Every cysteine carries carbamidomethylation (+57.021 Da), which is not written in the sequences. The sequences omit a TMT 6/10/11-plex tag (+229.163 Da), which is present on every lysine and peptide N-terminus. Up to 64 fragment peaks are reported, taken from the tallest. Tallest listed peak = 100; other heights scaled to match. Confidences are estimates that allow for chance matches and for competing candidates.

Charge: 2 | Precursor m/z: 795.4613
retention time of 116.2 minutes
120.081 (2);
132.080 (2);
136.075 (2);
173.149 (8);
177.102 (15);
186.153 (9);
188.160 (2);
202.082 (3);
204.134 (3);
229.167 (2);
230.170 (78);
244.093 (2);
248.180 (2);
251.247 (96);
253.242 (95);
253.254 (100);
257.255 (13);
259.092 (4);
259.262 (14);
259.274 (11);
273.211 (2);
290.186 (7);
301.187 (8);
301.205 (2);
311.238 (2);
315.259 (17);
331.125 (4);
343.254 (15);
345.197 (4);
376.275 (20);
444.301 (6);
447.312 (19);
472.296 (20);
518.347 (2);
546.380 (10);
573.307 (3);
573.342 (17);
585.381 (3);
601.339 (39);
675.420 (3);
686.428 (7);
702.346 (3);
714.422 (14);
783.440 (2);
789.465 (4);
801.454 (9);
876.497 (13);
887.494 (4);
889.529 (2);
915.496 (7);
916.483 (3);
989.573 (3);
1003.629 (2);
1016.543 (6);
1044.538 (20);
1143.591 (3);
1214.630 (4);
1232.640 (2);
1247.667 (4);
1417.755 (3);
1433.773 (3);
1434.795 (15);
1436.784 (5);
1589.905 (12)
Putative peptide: IEELSENIGK
Certainty: 75%
Other possibilities: IEELSNEIGK, probability 20%
The peaks leave doubt about the order of one residue pair.
Matched peaks for the leading candidate: y1 = 376.275; y3 = 546.380; y5 = 789.465; y6 = 876.497; y7 = 989.573; y9 = 1247.667; b1 = 343.254; b2 = 472.296; b3 = 601.339; b4 = 714.422; b5 = 801.454; b7 = 1044.538; b5-H2O = 783.440; a1 = 315.259; a2 = 444.301; a3 = 573.342; a4 = 686.428; a7 = 1016.543; parent = 1589.905; SEN internal = 331.125; tag ion = 230.170

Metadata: Species: Mytilus galloprovincialis. Sample details: material: oocytes; multiplexed conditions: seawater control, DMSO 1.5 M, ethylene glycol 1.5 M, each cryoprotectant with flash freezing or monitored slow freezing; fraction: 3. The digestion used trypsin. Which instrument? LTQ Orbitrap Elite.